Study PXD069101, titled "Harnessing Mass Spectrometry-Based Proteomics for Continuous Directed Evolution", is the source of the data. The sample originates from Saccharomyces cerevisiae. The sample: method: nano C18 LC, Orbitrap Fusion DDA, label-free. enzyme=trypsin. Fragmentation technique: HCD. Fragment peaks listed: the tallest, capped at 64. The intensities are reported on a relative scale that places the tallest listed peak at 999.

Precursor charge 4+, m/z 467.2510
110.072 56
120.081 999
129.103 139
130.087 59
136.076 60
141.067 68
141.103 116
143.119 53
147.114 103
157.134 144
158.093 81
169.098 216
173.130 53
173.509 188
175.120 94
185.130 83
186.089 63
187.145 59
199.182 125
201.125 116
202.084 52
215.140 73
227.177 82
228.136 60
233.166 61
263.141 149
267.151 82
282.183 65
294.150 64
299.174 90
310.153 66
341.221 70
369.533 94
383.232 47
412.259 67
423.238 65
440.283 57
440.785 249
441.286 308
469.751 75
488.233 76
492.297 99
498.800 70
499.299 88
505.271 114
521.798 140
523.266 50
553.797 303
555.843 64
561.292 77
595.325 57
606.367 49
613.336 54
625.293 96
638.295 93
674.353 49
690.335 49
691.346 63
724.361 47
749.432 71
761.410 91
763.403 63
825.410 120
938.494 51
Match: LLNASNFPAITVHGHM[Oxidation]K
Confidence: 0.99
Modifications: oxidation on M16 | Elemental formula: C83H132N24O23S | Mass error: +7.0 ppm | Explained intensity: 50% | Cleavages seen: 13 of 16 | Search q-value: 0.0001 | Source protein: ATP-dependent RNA helicase SUB2 (SUB2, Q07478) | Protein's organism: Saccharomyces cerevisiae | Neutral mass: 1864.975 Da
Fragment matches:
- 120.081: imm(F)
- 553.797: y10²⁺
- 521.798: y10-CH4SO²⁺
- 129.103: y1-H2O
- 199.182: a2
- 825.410: y7
- 505.271: y9²⁺
- 147.114: y1
- 625.293: y5
- 369.533: y10³⁺
- 761.410: y7-CH4SO
- 299.174: internal LNA
- 227.177: b2
- 561.292: y5-CH4SO
- 488.233: y4
- 469.751: y8²⁺
- 341.221: b3
- 412.259: b4
- 282.183: internal PAI
- 294.150: y2
- 130.087: y1-NH3
- 595.325: b6-H2O
- 110.072: imm(H)
- 613.336: b6
- 938.494: y8
- 383.232: internal PAIT
- 724.361: y6